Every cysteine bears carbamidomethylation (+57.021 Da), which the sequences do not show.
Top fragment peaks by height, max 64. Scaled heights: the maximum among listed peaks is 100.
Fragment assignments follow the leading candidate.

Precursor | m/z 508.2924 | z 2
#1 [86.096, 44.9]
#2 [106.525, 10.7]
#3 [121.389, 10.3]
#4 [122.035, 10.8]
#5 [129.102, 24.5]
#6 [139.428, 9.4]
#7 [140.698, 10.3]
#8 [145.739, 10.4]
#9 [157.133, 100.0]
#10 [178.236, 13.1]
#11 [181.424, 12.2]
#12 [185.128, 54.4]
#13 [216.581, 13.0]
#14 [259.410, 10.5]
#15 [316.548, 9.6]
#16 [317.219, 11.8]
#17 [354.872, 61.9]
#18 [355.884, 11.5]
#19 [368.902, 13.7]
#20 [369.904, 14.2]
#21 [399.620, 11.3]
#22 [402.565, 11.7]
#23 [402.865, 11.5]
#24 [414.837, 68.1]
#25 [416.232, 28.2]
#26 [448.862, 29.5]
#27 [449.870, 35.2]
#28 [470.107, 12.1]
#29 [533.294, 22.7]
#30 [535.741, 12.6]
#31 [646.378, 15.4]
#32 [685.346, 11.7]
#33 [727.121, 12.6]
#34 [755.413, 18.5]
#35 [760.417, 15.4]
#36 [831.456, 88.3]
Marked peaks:
y4	533.294
y5 +I	646.378
y6 +N	760.417
y7 +A	831.456
y7(2+)	416.232
b2 +AI	185.128
y1-H2O	129.102
a2	157.133
L/I immonium	86.096
Rank 1: AIANIKEEK - firm, 99%
PTMs: none; Elemental formula: C44H78N12O15; Bond coverage: 4 of 8; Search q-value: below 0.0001; Order not fixed by the main ion series: A1-I2, K6-K9

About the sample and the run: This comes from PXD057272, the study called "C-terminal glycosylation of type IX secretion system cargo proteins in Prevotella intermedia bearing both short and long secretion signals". The analysed material came from Prevotella intermedia ATCC 25611 = DSM 20706. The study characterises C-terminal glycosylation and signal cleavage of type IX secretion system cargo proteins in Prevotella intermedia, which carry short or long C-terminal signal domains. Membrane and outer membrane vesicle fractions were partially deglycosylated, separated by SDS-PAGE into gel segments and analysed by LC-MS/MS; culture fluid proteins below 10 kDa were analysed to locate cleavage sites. Recorded for this sample: strain: ATCC 25611; medium: brain-heart infusion and tryptic soy broth with hemin, vitamin K and cysteine; time: 24 h growth. Protease for the digest: trypsin. Instrument = Orbitrap Fusion Lumos.